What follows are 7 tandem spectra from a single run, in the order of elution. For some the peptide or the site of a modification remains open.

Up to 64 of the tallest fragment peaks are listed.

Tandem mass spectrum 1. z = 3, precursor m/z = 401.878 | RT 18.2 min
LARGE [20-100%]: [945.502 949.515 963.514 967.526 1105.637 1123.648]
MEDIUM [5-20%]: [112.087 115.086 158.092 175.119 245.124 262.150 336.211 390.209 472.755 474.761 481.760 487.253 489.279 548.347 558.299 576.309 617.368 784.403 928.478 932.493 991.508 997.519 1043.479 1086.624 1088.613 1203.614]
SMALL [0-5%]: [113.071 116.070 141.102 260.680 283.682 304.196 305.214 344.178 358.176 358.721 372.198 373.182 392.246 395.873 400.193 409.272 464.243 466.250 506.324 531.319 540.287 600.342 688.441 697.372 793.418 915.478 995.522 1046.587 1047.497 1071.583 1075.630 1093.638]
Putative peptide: [TMTpro]-SRS[Phospho]VQSR
Probability: 99%
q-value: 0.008
Interpreted peaks:
112.087: R-NH3 immonium
158.092: y1-NH3
175.119: y1
245.124: y2-NH3
262.150: y2
305.214: whole tag
358.176: b3++
358.721: b4-H3PO4++
372.198: y3-H2O
373.182: y3-NH3
390.209: y3
392.246: b1
395.873: p-H2O+++
489.279: y4
531.319: b2-NH3
548.347: b2
558.299: y5-H3PO4
617.368: b3-H3PO4
1203.614: p

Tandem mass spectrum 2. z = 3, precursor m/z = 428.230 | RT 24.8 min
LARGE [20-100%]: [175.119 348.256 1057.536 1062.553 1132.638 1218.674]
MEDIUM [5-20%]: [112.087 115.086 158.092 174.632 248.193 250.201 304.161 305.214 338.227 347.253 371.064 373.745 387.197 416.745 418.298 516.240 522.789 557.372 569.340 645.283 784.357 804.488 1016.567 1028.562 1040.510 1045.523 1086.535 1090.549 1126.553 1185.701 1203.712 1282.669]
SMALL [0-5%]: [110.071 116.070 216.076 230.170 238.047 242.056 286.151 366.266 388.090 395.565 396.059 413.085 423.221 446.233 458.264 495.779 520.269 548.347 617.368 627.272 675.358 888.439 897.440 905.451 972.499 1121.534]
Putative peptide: [TMTpro]-LREEM[Oxidation]ER
Probability: 90%
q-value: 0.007
Interpreted peaks:
112.087: R-NH3 immonium
158.092: y1-NH3
175.119: y1
286.151: y2-H2O
304.161: y2
305.214: whole tag
387.197: y3-CH4SO
416.745: b4++
418.298: b1
516.240: y4-CH4SO
557.372: b2-NH3
645.283: y5-CH4SO
1090.549: b6-H2O
1282.669: p

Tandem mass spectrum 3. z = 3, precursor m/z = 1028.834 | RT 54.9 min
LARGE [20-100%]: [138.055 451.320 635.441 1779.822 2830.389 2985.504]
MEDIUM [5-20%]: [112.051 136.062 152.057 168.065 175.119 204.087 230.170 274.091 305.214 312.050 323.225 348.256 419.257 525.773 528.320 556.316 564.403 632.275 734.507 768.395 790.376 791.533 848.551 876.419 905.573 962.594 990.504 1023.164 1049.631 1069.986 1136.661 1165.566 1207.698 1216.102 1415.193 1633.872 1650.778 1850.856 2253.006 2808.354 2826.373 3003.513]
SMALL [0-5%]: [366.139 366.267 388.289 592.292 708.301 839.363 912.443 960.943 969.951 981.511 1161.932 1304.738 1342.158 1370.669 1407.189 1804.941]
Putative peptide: [TMTpro]-NHPDRGS[Phospho]DTSPEAEASSGGGGVALK[TMTpro]
Probability: 85%
Also possible: [TMTpro]-NHPDRGSDTS[Phospho]PEAEASSGGGGVALK[TMTpro] (15%)
The peaks do not settle the modification site.
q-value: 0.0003
Interpreted peaks for the first candidate:
305.214: whole tag
419.257: b1
451.320: y1
525.773: b7-H3PO4++
528.320: a2
556.316: b2
564.403: y2
632.275: b8++
635.441: y3
734.507: y4
768.395: b4
790.376: b12-H3PO4++
791.533: y5
839.363: b12++
848.551: y6
905.573: y7
962.594: y8
981.511: b6
1023.164: p-NH3+++
1049.631: y9
1069.986: b19-H3PO4++
1136.661: y10
1165.566: b8-H3PO4
1207.698: y11
1216.102: y23-H3PO4++
1633.872: y15
1650.778: b13-H3PO4
1779.822: b14-H3PO4
1850.856: b15-H3PO4
2253.006: b21-H3PO4

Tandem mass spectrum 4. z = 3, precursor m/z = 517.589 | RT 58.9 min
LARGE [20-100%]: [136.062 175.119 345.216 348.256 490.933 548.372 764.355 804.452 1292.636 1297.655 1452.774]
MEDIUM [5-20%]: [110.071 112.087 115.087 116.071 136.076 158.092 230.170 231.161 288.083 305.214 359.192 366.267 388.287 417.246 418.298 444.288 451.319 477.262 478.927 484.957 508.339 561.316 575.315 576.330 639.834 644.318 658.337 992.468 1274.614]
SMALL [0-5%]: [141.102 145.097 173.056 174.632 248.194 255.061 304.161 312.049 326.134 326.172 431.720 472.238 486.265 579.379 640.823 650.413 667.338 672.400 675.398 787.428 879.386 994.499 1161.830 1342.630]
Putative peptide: [TMTpro]-RLDDYS[Phospho]LER
Probability: 99%
Interpreted peaks:
112.087: R-NH3 immonium
136.076: Y immonium
158.092: y1-NH3
175.119: y1
231.161: b1++
304.161: y2
305.214: whole tag
345.216: b3++
417.246: y3
486.265: y4-H3PO4
575.315: b7-H3PO4++
639.834: b8-H3PO4++
672.400: b3-NH3
764.355: y6-H3PO4
787.428: b4-NH3
804.452: b4
879.386: y7-H3PO4
992.468: y8-H3PO4

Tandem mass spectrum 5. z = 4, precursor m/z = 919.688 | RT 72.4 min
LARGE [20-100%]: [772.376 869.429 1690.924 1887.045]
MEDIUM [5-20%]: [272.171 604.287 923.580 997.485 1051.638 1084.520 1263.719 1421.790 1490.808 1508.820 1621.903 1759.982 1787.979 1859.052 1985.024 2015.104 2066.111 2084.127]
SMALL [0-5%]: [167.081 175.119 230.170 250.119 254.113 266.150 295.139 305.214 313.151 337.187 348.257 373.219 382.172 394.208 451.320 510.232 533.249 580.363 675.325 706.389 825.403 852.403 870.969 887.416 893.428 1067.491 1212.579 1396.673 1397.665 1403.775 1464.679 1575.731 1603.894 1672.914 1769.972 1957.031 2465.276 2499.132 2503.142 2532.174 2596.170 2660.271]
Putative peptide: [TMTpro]-AK[TMTpro]DQPDGTSLS[Phospho]PVQS[Phospho]PSQSQPPAAC[Carbamidomethyl]TPR
Probability: 95%
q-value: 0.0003
Interpreted peaks:
175.119: y1
266.150: PPA internal
272.171: y2
295.139: PSQ-H2O internal
305.214: whole tag
313.151: PSQ internal
337.187: PPAA internal
348.257: a1
373.219: y3
394.208: QPPA internal
533.249: y4
604.287: y5
675.325: y6
772.376: y7
852.403: y8-NH3
869.429: y8
923.580: b3
997.485: y9
1051.638: b4
1067.491: y10-NH3
1084.520: y10
1212.579: y11
1263.719: b6
1396.673: y13
1397.665: y13 M+1
1403.775: b8-H2O
1421.790: b8
1490.808: b9-H2O
1508.820: b9
1603.894: b10-H2O
1621.903: b10
1690.924: b11-H3PO4
1787.979: b12-H3PO4
1887.045: b13-H3PO4
1957.031: a13
1985.024: b13
2015.104: b14-H3PO4

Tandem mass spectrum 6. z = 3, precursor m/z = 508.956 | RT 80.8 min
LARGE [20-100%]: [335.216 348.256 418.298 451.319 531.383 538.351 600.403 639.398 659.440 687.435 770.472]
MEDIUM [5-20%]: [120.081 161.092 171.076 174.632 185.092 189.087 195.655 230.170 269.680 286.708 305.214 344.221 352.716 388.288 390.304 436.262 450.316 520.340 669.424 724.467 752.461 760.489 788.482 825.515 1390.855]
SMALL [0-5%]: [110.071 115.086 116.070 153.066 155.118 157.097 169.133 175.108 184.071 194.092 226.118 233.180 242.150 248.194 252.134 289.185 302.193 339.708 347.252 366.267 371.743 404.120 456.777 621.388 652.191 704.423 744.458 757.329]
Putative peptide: [TMTpro]-ILS[Phospho]STTSK[TMTpro]
Probability: 85%
Also possible: [TMTpro]-ILSS[Phospho]TTSK[TMTpro] (15%)
The peaks do not settle the modification site.
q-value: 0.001
Interpreted peaks for the first candidate:
161.092: ST-CO internal
171.076: ST-H2O internal
189.087: ST internal
269.680: y2++
305.214: whole tag
390.304: a1
418.298: b1
451.319: y1
520.340: y2-H2O
531.383: b2
538.351: y2
600.403: b3-H3PO4
621.388: y3-H2O
639.398: y3
687.435: b4-H3PO4
788.482: b5-H3PO4

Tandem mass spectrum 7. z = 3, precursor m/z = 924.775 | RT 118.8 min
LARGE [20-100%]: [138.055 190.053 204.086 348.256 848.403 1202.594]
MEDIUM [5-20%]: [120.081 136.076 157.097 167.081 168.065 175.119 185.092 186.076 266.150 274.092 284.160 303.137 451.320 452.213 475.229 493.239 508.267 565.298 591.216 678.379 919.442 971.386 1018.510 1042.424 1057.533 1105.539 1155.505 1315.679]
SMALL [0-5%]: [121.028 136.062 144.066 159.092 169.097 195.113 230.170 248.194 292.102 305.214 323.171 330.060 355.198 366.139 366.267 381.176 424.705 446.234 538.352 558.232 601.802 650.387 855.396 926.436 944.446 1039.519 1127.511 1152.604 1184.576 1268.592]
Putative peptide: [Acetyl]-M[Oxidation]IPPAGST[Phospho]PPGEALIPSVAPQDFWR
Probability: 60%
Also possible: [Acetyl]-M[Oxidation]IPPAGS[Phospho]TPPGEALIPSVAPQDFWR (25%)
The peaks do not settle the modification site.
Interpreted peaks for the first candidate:
120.081: F immonium
157.097: PS-CO internal
159.092: W immonium
167.081: PS-H2O internal
169.097: PA internal
175.119: y1
185.092: PS internal
190.053: b1
195.113: PP internal
266.150: PPA internal
284.160: PSV internal
303.137: b2
323.171: PPAG internal
355.198: PSVA internal
381.176: PPGE internal
424.705: y6++
452.213: PPGEA internal
508.267: y3
565.298: PPGEAL internal
591.216: PPAGST[Phospho] internal
601.802: y10++
848.403: y6
919.442: y7
1018.510: y8
1105.539: y9
1184.576: y10-H2O
1202.594: y10
1315.679: y11

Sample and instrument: The specimen is from Rattus norvegicus. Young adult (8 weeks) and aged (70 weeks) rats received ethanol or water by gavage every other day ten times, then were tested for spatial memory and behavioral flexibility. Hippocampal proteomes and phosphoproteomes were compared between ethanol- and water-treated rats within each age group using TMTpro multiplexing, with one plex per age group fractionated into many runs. Sample details: material: hippocampus; time: aged (70 weeks old at start); extract: phosphopeptide enrichment; tmt mix: ethanol gavage and water gavage rats; fraction: 5. The digestion used trypsin. Acquisition was done on Q Exactive HF.